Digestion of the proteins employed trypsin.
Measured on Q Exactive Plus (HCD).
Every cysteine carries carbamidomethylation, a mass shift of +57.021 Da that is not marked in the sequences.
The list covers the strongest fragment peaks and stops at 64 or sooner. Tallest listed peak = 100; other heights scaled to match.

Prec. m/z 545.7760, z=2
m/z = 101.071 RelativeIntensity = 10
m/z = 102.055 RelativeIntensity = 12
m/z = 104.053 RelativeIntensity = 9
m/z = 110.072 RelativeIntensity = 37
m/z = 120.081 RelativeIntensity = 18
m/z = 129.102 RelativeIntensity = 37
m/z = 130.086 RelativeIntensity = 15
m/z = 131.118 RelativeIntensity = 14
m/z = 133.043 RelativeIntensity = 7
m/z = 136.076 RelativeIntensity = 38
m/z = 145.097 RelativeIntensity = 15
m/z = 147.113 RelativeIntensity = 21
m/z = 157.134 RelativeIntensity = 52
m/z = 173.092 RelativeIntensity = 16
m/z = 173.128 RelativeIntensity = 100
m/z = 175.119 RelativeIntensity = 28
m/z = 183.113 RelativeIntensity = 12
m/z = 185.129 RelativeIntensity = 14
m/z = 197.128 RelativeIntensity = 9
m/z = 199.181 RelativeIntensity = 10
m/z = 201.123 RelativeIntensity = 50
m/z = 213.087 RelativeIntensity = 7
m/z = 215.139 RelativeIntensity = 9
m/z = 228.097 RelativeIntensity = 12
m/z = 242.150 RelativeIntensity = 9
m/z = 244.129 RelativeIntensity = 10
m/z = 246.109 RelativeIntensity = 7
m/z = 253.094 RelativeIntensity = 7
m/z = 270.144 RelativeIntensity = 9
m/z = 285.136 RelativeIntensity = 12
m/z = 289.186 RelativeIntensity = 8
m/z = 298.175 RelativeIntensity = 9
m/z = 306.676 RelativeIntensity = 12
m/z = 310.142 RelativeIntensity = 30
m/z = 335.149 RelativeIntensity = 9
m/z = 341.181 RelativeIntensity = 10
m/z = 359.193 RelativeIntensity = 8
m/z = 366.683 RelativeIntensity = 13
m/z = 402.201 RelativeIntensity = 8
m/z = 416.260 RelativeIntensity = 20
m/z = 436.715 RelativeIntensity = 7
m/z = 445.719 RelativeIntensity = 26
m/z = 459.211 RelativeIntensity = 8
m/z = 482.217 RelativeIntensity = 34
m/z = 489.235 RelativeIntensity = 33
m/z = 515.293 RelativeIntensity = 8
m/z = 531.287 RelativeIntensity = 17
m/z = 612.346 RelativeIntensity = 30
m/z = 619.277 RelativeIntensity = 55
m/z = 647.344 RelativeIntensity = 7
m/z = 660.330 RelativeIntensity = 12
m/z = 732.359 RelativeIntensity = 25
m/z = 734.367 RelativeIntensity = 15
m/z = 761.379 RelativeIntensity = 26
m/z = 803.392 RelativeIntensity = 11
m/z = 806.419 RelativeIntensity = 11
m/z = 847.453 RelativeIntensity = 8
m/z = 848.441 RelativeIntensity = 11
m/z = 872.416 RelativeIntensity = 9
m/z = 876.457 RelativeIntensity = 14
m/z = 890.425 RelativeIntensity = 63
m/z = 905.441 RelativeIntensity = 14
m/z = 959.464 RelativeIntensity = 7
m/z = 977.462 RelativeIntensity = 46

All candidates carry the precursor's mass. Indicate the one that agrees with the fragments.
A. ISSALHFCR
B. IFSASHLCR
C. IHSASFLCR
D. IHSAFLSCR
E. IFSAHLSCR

A
b and y ions matched to peaks: 15 for A, 4 for B, 4 for C, 4 for D and 4 for E.

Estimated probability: 99%
Assigned peaks:
- 175.119: y1
- 335.149: y2
- 482.217: y3
- 619.277: y4
- 310.142: y4^2
- 732.359: y5
- 366.683: y5^2
- 803.392: y6
- 402.201: y6^2
- 890.425: y7
- 445.719: y7^2
- 977.462: y8
- 489.235: y8^2
- 201.123: b2
- 359.193: b4
- 872.416: y7-H2O
- 436.715: y7-H2O^2
- 183.113: b2-H2O
- 270.144: b3-H2O
- 341.181: b4-H2O
- 173.128: a2
- 157.134: internal AL-CO
- 185.129: internal AL
- 228.097: internal SSA-H2O
- 246.109: internal SSA
- 285.136: internal HF
- 110.072: imm(H)
- 120.081: imm(F)
- 133.043: imm(C(cam))